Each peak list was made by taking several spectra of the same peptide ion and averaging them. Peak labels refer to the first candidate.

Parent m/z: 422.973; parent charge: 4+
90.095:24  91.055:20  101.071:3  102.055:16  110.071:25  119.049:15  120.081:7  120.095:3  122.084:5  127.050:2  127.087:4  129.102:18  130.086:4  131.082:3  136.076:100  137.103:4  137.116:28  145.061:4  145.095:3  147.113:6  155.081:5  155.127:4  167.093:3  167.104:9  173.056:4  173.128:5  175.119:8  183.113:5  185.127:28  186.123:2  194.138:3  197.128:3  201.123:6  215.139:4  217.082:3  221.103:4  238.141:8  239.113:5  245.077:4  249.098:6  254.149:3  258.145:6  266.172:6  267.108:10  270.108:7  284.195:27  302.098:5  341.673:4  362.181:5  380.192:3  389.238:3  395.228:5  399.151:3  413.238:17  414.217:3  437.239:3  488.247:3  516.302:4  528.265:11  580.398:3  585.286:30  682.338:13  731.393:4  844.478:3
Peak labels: 102.055 immonium E, 110.071 immonium H, 127.050 int GS-H2O, 127.087 int PG-CO, 136.076 immonium Y, 145.061 int GS, 155.081 int PG, 173.056 int GD, 185.127 y1, 217.082 int DE-CO, 239.113 int HE-CO, 245.077 int DE, 249.098 int HE-H2O, 258.145 int IGS, 267.108 int HE, 270.108 int PGD, 284.195 y2, 302.098 int GDE, 341.673 y6^2, 362.181 int HEI-H2O, 380.192 int HEI, 395.228 y3-H2O, 399.151 int PGDE, 413.238 y3, 516.302 b4, 528.265 y4, 585.286 y5, 682.338 y6, 844.478 b8
Candidates:
1) IK(+8)HEIGSAYPGDEVR(+10) | almost certain
Chemical formula: C61[13C]12H115N15[15N]6O24
Calculated mass: 1687.8649 Da
Intensity explained: 60%
Cleavages seen: 8 of 14
Protein match: Cell shape-determining protein MreB (mreB, P0A9X4)
Taxon: Escherichia coli

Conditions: The sample derives from Escherichia coli. How were the ions fragmented? By HCD.